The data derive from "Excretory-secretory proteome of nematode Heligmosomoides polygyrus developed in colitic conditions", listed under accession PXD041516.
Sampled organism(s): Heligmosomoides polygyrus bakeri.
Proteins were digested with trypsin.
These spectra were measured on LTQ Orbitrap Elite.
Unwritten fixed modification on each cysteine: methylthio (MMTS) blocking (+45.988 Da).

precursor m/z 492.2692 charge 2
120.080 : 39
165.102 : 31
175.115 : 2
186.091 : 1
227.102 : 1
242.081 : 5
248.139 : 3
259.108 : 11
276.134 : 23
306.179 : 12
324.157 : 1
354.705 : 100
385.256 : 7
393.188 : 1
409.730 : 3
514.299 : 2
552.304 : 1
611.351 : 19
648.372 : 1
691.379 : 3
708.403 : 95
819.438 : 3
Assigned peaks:
354.705,y6(2+)
708.403,y6
120.080,F immonium
276.134,b2
611.351,y5
306.179,y5(2+)
259.108,b2-NH3
385.256,y3
691.379,y6-NH3
819.438,y7-NH3
248.139,a2
409.730,y7-H2O(2+)
514.299,y4
324.157,int. PPE
227.102,int. PE
Peptide call: FQPPEPIR [95%]
PTMs: none
Monoisotopic mass: 982.5236 Da
Matched intensity: 88%
Cleavages seen: 4 of 7
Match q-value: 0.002
Protein: Carboxylic ester hydrolase (ACE-1, F6LW93)
Order taken from the database: F1-Q2, P6-R8